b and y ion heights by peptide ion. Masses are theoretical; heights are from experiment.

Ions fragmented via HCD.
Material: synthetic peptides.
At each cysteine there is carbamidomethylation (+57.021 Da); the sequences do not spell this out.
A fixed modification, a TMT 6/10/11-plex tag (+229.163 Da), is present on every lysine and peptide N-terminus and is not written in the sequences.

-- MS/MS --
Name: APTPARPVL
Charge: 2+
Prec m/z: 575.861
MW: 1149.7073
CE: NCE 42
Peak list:
peak_mz:132.102 intensity:3 annotation:y1 | peak_mz:231.170 intensity:14 annotation:y2
peak_mz:301.207 intensity:100 annotation:b1 | peak_mz:326.711 intensity:4 annotation:y6++
peak_mz:328.223 intensity:25 annotation:y3 | peak_mz:398.260 intensity:21 annotation:b2
peak_mz:412.253 intensity:40 annotation:b6++ | peak_mz:460.779 intensity:4 annotation:b7++
peak_mz:484.324 intensity:6 annotation:y4 | peak_mz:499.308 intensity:75 annotation:b3
peak_mz:510.314 intensity:4 annotation:b8++ | peak_mz:652.414 intensity:27 annotation:y6
peak_mz:667.398 intensity:23 annotation:b5 | peak_mz:753.462 intensity:7 annotation:y7
peak_mz:850.515 intensity:88 annotation:y8

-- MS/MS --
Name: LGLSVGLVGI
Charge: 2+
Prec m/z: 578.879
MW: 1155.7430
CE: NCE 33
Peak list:
peak_mz:132.102 intensity:7 annotation:y1 | peak_mz:189.123 intensity:20 annotation:y2
peak_mz:288.192 intensity:11 annotation:y3 | peak_mz:343.254 intensity:2 annotation:b1
peak_mz:400.276 intensity:1 annotation:b2 | peak_mz:513.360 intensity:6 annotation:b3
peak_mz:600.392 intensity:17 annotation:b4 | peak_mz:699.460 intensity:10 annotation:b5
peak_mz:756.482 intensity:100 annotation:b6 | peak_mz:757.482 intensity:28 annotation:y8
peak_mz:869.566 intensity:91 annotation:b7 | peak_mz:968.634 intensity:13 annotation:b8
peak_mz:1025.656 intensity:9 annotation:b9

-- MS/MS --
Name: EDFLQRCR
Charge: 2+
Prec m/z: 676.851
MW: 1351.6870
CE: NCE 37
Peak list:
peak_mz:175.119 intensity:100 annotation:y1 | peak_mz:335.150 intensity:18 annotation:y2
peak_mz:359.213 intensity:34 annotation:b1 | peak_mz:440.235 intensity:55 annotation:y6++
peak_mz:474.240 intensity:95 annotation:b2 | peak_mz:497.748 intensity:29 annotation:y7++
peak_mz:509.780 intensity:32 annotation:b6++ | peak_mz:589.795 intensity:18 annotation:b7++
peak_mz:621.308 intensity:29 annotation:b3 | peak_mz:734.392 intensity:29 annotation:b4
peak_mz:862.451 intensity:50 annotation:b5 | peak_mz:879.462 intensity:34 annotation:y6
peak_mz:994.489 intensity:16 annotation:y7 | peak_mz:1018.552 intensity:13 annotation:b6

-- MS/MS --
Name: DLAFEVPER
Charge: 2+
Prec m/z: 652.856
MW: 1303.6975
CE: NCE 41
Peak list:
peak_mz:175.119 intensity:83 annotation:y1 | peak_mz:304.162 intensity:4 annotation:y2
peak_mz:345.197 intensity:74 annotation:b1 | peak_mz:401.214 intensity:40 annotation:y3
peak_mz:458.281 intensity:36 annotation:b2 | peak_mz:500.283 intensity:62 annotation:y4
peak_mz:529.318 intensity:76 annotation:b3 | peak_mz:629.325 intensity:7 annotation:y5
peak_mz:676.387 intensity:59 annotation:b4 | peak_mz:776.394 intensity:11 annotation:y6
peak_mz:805.429 intensity:100 annotation:b5 | peak_mz:847.431 intensity:16 annotation:y7
peak_mz:904.498 intensity:17 annotation:b6 | peak_mz:960.515 intensity:43 annotation:y8

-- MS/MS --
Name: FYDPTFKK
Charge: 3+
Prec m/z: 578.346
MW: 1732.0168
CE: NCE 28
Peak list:
peak_mz:376.276 intensity:3 annotation:y1 | peak_mz:377.239 intensity:5 annotation:b1
peak_mz:440.805 intensity:2 annotation:y3++ | peak_mz:491.328 intensity:1 annotation:y4++
peak_mz:539.855 intensity:100 annotation:y5++ | peak_mz:597.368 intensity:2 annotation:y6++
peak_mz:655.329 intensity:53 annotation:b3 | peak_mz:678.900 intensity:5 annotation:y7++
peak_mz:679.381 intensity:4 annotation:b7++ | peak_mz:733.534 intensity:1 annotation:y2
peak_mz:1078.703 intensity:1 annotation:y5

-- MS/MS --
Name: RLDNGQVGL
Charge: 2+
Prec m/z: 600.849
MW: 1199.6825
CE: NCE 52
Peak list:
peak_mz:132.102 intensity:100 annotation:y1 | peak_mz:189.123 intensity:55 annotation:y2
peak_mz:364.716 intensity:35 annotation:b4++ | peak_mz:386.271 intensity:71 annotation:b1
peak_mz:393.227 intensity:42 annotation:b5++ | peak_mz:457.256 intensity:32 annotation:b6++
peak_mz:499.355 intensity:19 annotation:b2 | peak_mz:614.382 intensity:74 annotation:b3
peak_mz:728.425 intensity:32 annotation:b4 | peak_mz:785.447 intensity:52 annotation:b5
peak_mz:913.505 intensity:10 annotation:b6

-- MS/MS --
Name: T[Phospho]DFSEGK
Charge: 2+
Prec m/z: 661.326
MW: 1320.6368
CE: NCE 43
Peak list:
peak_mz:376.276 intensity:41 annotation:y1 | peak_mz:411.184 intensity:12 annotation:b1
peak_mz:433.297 intensity:100 annotation:y2 | peak_mz:526.211 intensity:15 annotation:b2
peak_mz:562.340 intensity:39 annotation:y3 | peak_mz:649.372 intensity:49 annotation:y4
peak_mz:796.440 intensity:47 annotation:y5 | peak_mz:911.467 intensity:20 annotation:y6

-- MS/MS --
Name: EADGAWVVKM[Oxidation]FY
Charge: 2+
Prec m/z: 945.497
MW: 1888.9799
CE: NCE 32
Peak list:
peak_mz:359.213 intensity:30 annotation:b1 | peak_mz:430.250 intensity:15 annotation:b2
peak_mz:545.277 intensity:100 annotation:b3 | peak_mz:602.298 intensity:13 annotation:b4
peak_mz:673.335 intensity:37 annotation:b5 | peak_mz:707.908 intensity:70 annotation:b9++
peak_mz:781.426 intensity:19 annotation:b10++ | peak_mz:833.443 intensity:16 annotation:y4
peak_mz:854.960 intensity:16 annotation:b11++ | peak_mz:859.415 intensity:45 annotation:b6
peak_mz:932.511 intensity:13 annotation:y5 | peak_mz:958.483 intensity:49 annotation:b7
peak_mz:1031.580 intensity:9 annotation:y6 | peak_mz:1057.552 intensity:39 annotation:b8
peak_mz:1217.659 intensity:4 annotation:y7 | peak_mz:1288.696 intensity:3 annotation:y8
peak_mz:1345.718 intensity:15 annotation:y9 | peak_mz:1531.782 intensity:4 annotation:y11

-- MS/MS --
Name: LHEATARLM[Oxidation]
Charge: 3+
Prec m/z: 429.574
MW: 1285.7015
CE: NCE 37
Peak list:
peak_mz:166.053 intensity:5 annotation:y1 | peak_mz:240.660 intensity:41 annotation:b2++
peak_mz:279.137 intensity:4 annotation:y2 | peak_mz:305.182 intensity:27 annotation:b3++
peak_mz:340.700 intensity:11 annotation:b4++ | peak_mz:343.254 intensity:100 annotation:b1
peak_mz:391.224 intensity:2 annotation:b5++ | peak_mz:426.742 intensity:2 annotation:b6++
peak_mz:435.238 intensity:4 annotation:y3 | peak_mz:480.313 intensity:81 annotation:b2
peak_mz:504.793 intensity:1 annotation:b7++ | peak_mz:506.276 intensity:13 annotation:y4
peak_mz:607.323 intensity:21 annotation:y5 | peak_mz:609.356 intensity:8 annotation:b3
peak_mz:678.360 intensity:13 annotation:y6 | peak_mz:680.393 intensity:3 annotation:b4
peak_mz:807.403 intensity:3 annotation:y7

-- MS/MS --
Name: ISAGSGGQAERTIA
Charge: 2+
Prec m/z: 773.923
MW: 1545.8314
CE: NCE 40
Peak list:
peak_mz:203.139 intensity:8 annotation:y2 | peak_mz:343.254 intensity:100 annotation:b1
peak_mz:430.286 intensity:65 annotation:b2 | peak_mz:460.288 intensity:56 annotation:y4
peak_mz:501.323 intensity:32 annotation:b3 | peak_mz:558.345 intensity:31 annotation:b4
peak_mz:589.330 intensity:9 annotation:y5 | peak_mz:622.333 intensity:31 annotation:b11++
peak_mz:645.377 intensity:35 annotation:b5 | peak_mz:660.367 intensity:11 annotation:y6
peak_mz:672.857 intensity:15 annotation:b12++ | peak_mz:702.398 intensity:30 annotation:b6
peak_mz:729.399 intensity:9 annotation:b13++ | peak_mz:759.420 intensity:40 annotation:b7
peak_mz:788.426 intensity:4 annotation:y7 | peak_mz:845.448 intensity:8 annotation:y8
peak_mz:887.478 intensity:45 annotation:b8 | peak_mz:902.469 intensity:14 annotation:y9
peak_mz:958.516 intensity:19 annotation:b9 | peak_mz:989.501 intensity:9 annotation:y10
peak_mz:1046.522 intensity:32 annotation:y11 | peak_mz:1087.558 intensity:21 annotation:b10
peak_mz:1117.560 intensity:24 annotation:y12 | peak_mz:1204.592 intensity:88 annotation:y13

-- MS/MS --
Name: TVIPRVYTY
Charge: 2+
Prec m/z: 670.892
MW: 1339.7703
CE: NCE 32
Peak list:
peak_mz:182.081 intensity:12 annotation:y1 | peak_mz:283.129 intensity:28 annotation:y2
peak_mz:331.218 intensity:32 annotation:b1 | peak_mz:398.766 intensity:42 annotation:b5++
peak_mz:430.286 intensity:37 annotation:b2 | peak_mz:446.192 intensity:5 annotation:y3
peak_mz:448.300 intensity:8 annotation:b6++ | peak_mz:529.832 intensity:19 annotation:b7++
peak_mz:543.370 intensity:100 annotation:b3 | peak_mz:580.355 intensity:39 annotation:b8++
peak_mz:701.362 intensity:2 annotation:y5 | peak_mz:798.414 intensity:47 annotation:y6
peak_mz:911.499 intensity:26 annotation:y7 | peak_mz:1010.567 intensity:47 annotation:y8

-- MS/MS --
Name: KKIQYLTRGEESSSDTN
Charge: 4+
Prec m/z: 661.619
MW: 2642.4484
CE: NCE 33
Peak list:
peak_mz:133.061 intensity:29 annotation:y1 | peak_mz:234.108 intensity:10 annotation:y2
peak_mz:395.948 intensity:1 annotation:b4+++ | peak_mz:472.847 intensity:1 annotation:b2++
peak_mz:573.713 intensity:2 annotation:b8+++ | peak_mz:635.734 intensity:1 annotation:b10+++
peak_mz:678.749 intensity:6 annotation:b11+++ | peak_mz:707.759 intensity:4 annotation:b12+++
peak_mz:736.770 intensity:12 annotation:b13+++ | peak_mz:765.781 intensity:11 annotation:b14+++
peak_mz:804.123 intensity:100 annotation:b15+++ | peak_mz:837.806 intensity:12 annotation:b16+++
peak_mz:1205.681 intensity:1 annotation:b15++

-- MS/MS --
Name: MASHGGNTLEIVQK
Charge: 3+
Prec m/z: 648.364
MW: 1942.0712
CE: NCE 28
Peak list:
peak_mz:252.671 intensity:2 annotation:y2++ | peak_mz:302.205 intensity:2 annotation:y3++
peak_mz:328.673 intensity:2 annotation:b4++ | peak_mz:357.184 intensity:4 annotation:b5++
peak_mz:376.276 intensity:20 annotation:y1 | peak_mz:385.694 intensity:4 annotation:b6++
peak_mz:442.716 intensity:12 annotation:b7++ | peak_mz:493.240 intensity:24 annotation:b8++
peak_mz:504.334 intensity:41 annotation:y2 | peak_mz:549.782 intensity:14 annotation:b9++
peak_mz:603.403 intensity:41 annotation:y3 | peak_mz:614.303 intensity:100 annotation:b10++
peak_mz:656.339 intensity:6 annotation:b4 | peak_mz:670.845 intensity:45 annotation:b11++
peak_mz:716.487 intensity:24 annotation:y4 | peak_mz:720.379 intensity:14 annotation:b12++
peak_mz:784.409 intensity:4 annotation:b13++ | peak_mz:845.529 intensity:22 annotation:y5
peak_mz:958.613 intensity:6 annotation:y6 | peak_mz:1098.556 intensity:2 annotation:b9
peak_mz:1227.599 intensity:2 annotation:b10